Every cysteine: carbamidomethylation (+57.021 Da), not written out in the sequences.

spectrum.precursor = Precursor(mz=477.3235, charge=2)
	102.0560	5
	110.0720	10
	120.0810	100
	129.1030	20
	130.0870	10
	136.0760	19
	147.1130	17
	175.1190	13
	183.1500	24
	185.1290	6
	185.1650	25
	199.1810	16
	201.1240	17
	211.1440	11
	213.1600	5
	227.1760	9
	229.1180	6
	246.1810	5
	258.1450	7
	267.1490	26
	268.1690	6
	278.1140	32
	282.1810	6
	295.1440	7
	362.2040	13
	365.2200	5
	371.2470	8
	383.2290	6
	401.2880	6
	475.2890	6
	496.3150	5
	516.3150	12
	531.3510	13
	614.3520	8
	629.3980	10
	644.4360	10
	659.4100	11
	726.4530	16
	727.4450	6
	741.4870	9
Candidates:
* LVPLATLVK (prob. 99%)
Modified residues: none | Molecular formula: C46H84N10O11 | Precursor error: +0.4 ppm | Matched intensity: 22% | Backbone bonds with an ion: 5 of 8 | Residues whose order the peaks leave open: L1-V2, A5-L7
Labelled peaks: y1 +K 147.1130, y2 +V 246.1810, y5 +ATL 531.3510, y6 +L 644.4360, y7 +P 741.4870, y7^2 371.2470, b2 +LV 213.1600, y1-18 129.1030, y1-17 130.0870, a2 185.1650

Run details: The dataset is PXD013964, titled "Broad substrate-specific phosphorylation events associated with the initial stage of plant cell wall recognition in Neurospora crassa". Sampled organism(s): Neurospora crassa. The sample: strain: FGSC 2489; genotype: wild type; medium: Vogel's salts, pre-grown on 2% sucrose; treatment: D-galacturonic acid + L-rhamnose; dose: 1 mM each; time: 2 minute. The protease here was trypsin. Acquisition was done on Q Exactive.